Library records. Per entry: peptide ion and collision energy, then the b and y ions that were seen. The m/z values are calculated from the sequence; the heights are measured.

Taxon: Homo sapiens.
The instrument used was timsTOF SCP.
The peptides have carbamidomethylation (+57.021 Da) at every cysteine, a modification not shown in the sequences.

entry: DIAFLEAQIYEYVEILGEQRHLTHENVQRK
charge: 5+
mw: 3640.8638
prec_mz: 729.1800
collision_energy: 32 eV
peaks:
- [229.118, 49, "b2"]
- [300.155, 53, "b3"]
- [447.224, 100, "b4"]
- [689.350, 22, "b6"]
- [760.388, 57, "b7"]
- [773.422, 78, "y12²⁺"]
- [773.426, 65, "y6"]
- [888.446, 28, "b8"]
- [1011.533, 38, "y8"]

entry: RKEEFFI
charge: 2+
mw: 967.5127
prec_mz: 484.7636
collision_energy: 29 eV
peaks:
- [279.170, 61, "y2"]
- [414.246, 88, "b3"]
- [543.289, 47, "b4"]
- [690.357, 100, "b5"]
- [837.425, 86, "b6"]

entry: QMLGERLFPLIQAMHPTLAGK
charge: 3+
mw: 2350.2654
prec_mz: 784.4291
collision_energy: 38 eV
peaks:
- [204.134, 57, "y2"]
- [260.106, 68, "b2"]
- [275.171, 66, "y3"]
- [427.731, 59, "y8²⁺"]
- [488.258, 76, "b8²⁺"]
- [527.279, 67, "y10²⁺"]
- [536.784, 56, "b9²⁺"]
- [583.821, 69, "y11²⁺"]
- [586.356, 100, "y6"]
- [593.326, 77, "b10²⁺"]
- [713.897, 31, "b12²⁺"]
- [723.415, 48, "y7"]
- [854.455, 70, "y8"]
- [883.466, 53, "b15²⁺"]
- [925.492, 46, "y9"]
- [975.508, 60, "b8"]
- [990.048, 74, "y18²⁺"]
- [1046.590, 13, "y19²⁺"]
- [1053.551, 25, "y10"]
- [1185.645, 26, "b10"]
- [1298.729, 27, "b11"]

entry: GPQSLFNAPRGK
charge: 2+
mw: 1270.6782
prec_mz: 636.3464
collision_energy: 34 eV
peaks:
- [283.140, 47, "b3"]
- [370.172, 60, "b4"]
- [457.288, 62, "y4"]
- [483.256, 58, "b5"]
- [528.325, 44, "y5"]
- [630.325, 47, "b6"]
- [642.368, 65, "y6"]
- [744.367, 40, "b7"]
- [789.437, 100, "y7"]
- [902.521, 50, "y8"]
- [989.553, 31, "y9"]
- [1117.611, 27, "y10"]